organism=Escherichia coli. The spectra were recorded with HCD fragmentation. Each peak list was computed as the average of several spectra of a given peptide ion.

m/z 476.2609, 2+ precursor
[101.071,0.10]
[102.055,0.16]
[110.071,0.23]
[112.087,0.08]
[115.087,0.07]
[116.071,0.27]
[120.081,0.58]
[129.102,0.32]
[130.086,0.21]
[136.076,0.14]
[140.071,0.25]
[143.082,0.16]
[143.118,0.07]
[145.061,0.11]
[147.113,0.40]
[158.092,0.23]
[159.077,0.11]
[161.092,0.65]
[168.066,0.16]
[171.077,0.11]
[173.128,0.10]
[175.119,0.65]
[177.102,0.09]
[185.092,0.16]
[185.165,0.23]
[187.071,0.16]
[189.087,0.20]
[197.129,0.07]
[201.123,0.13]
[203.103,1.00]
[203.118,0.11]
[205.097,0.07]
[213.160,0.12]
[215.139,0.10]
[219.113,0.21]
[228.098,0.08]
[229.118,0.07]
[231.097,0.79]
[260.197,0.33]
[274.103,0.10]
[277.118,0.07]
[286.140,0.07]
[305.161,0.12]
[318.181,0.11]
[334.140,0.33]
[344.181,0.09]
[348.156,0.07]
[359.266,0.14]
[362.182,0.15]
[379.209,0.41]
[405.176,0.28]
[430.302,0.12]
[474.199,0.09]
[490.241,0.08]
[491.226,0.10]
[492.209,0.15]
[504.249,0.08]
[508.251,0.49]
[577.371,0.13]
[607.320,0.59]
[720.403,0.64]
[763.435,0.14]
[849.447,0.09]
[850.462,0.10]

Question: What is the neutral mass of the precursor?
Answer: Neutral mass: 950.507 Da; formula: (m/z − 1.00728) × 2.

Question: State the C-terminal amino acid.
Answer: Lysine [K].

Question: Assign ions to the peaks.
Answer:
102.055,E immonium
120.081,F immonium
129.102,y(1)-18
130.086,y(1)-17
147.113,y(1)
161.092,a(2)
171.077,b(2)-18
189.087,b(2)
228.098,b(3)-18
260.197,y(2)
274.103,internal-SGE
318.181,internal-FAV
334.140,internal-GEF
348.156,internal-EFA
359.266,y(3)
405.176,internal-GEFA
430.302,y(4)
577.371,y(5)
763.435,y(7)
850.462,y(8)

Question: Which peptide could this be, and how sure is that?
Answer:
* TSGEFAVLK, 99%

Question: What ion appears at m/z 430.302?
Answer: The peak at m/z 430.302 is y(4): the last 4 residues (AVLK), charge 1+.

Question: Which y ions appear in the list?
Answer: y1, y2, y3, y4, y5, y7 and y8.

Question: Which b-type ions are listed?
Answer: b2.